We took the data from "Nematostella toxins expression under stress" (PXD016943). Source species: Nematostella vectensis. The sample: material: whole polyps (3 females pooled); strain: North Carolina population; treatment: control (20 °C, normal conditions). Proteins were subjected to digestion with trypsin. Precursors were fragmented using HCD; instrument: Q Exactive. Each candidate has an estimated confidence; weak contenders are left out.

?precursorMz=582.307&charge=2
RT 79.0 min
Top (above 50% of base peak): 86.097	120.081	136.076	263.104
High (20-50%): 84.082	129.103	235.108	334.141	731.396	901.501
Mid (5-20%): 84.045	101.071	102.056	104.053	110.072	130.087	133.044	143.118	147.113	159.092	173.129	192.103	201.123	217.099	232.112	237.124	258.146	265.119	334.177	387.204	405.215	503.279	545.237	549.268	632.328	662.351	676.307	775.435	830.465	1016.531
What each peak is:
- y1 +K, 147.113
- y4 +NLE, 503.279
- y5 +E, 632.328
- y6 +V, 731.396
- y7 +V, 830.465
- y8 +A, 901.501
- y9 +D, 1016.531
- b2 +FD, 263.104
- b3 +A, 334.141
- y1-H2O, 129.103
- y1-NH3, 130.087
- y2-H2O, 258.146
- a2, 235.108
- immonium E-H2O, 84.045
- immonium K-NH3, 84.082
- immonium L/I, 86.097
- immonium E, 102.056
- immonium F, 120.081
Proposed sequence: FDAVVENLEK 0.99
Chemical formula: C52H82N12O18
Calculated mass: 1162.5870 Da
Bond coverage: 7 of 9
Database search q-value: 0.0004
From protein: Isocitrate dehydrogenase [NADP] (NEMVEDRAFT_v1g205753, A7S2F7)
Residues: 380-389
Taxon: Nematostella vectensis
Precursor neutral mass: 1162.599 Da
Order not fixed by the main ion series: N7-E9